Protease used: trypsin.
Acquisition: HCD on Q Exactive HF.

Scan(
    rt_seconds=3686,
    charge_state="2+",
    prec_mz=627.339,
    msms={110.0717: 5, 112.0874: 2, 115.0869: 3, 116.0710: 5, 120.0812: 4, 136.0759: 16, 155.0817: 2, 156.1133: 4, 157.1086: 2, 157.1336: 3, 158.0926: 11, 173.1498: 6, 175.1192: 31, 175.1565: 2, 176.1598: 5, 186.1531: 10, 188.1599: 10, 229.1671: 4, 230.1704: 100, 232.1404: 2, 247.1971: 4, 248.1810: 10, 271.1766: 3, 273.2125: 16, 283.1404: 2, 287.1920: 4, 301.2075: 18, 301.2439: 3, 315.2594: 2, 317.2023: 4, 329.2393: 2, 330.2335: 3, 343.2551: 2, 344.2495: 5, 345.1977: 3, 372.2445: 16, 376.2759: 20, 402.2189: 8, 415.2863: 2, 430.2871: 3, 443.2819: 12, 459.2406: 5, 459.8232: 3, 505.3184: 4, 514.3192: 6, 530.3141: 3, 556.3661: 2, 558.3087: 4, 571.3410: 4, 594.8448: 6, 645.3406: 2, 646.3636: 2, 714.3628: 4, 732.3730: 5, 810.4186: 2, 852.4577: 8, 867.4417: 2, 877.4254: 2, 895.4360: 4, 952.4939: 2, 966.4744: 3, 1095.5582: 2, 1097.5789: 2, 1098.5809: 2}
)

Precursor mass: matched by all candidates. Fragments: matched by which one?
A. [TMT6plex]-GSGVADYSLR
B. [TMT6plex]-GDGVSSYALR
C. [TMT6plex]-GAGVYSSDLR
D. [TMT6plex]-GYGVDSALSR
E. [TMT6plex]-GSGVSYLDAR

B, i.e. [TMT6plex]-GDGVSSYALR.

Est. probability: 99%
Annotation:
112.0874,imm(R-NH3)
136.0759,imm(Y)
157.1086,y1-H2O
158.0926,y1-NH3
175.1192,y1
230.1704,tag ion
271.1766,y2-NH3
287.1920,b1
402.2189,b2
459.2406,b3
530.3141,a4
558.3087,b4
645.3406,b5
714.3628,b6-H2O
732.3730,b6
852.4577,y8
867.4417,a7
877.4254,b7-H2O
895.4360,b7
966.4744,b8